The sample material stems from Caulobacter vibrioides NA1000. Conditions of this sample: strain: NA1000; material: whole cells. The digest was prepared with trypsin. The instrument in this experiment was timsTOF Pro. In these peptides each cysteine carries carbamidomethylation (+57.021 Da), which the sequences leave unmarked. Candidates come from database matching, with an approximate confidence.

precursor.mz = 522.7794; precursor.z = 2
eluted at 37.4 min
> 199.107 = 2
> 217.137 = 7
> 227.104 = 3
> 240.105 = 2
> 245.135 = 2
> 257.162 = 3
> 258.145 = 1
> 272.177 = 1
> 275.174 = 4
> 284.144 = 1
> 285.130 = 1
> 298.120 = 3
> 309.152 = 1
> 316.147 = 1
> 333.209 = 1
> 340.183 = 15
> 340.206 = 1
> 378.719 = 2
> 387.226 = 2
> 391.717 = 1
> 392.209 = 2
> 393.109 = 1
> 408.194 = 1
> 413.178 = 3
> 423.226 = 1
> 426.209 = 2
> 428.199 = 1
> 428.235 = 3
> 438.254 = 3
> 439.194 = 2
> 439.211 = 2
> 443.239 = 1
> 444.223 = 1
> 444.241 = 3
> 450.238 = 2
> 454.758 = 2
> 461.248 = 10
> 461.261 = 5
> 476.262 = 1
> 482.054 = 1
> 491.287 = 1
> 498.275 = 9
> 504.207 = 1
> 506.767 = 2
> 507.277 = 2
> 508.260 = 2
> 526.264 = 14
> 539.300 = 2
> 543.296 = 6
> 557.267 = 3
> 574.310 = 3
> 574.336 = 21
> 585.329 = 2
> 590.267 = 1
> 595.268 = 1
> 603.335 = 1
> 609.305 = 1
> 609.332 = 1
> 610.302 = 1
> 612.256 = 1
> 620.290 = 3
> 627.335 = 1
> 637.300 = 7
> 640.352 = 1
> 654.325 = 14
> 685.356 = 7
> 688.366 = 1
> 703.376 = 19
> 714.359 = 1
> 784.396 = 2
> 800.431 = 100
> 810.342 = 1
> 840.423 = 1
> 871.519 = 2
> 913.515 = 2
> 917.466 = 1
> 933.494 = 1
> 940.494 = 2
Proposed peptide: MLPELWQK
ID confidence: 0.50
Alternative assignments: MLPEIWQK (prob. 0.50)
Peak labels (best match): 199.11 internal PE-CO | 217.14 a2 | 227.10 internal PE | 245.14 b2 | 257.16 y2-H2O | 258.15 y2-NH3 | 275.17 y2 | 391.72 y6-H2O++ | 392.21 y6-NH3++ | 443.24 y3-H2O | 444.22 y3-NH3 | 461.25 y3 | 526.26 internal PELW | 574.34 y4 | 654.33 internal PELWQ | 685.36 y5-H2O | 703.38 y5 | 800.43 y6 | 913.52 y7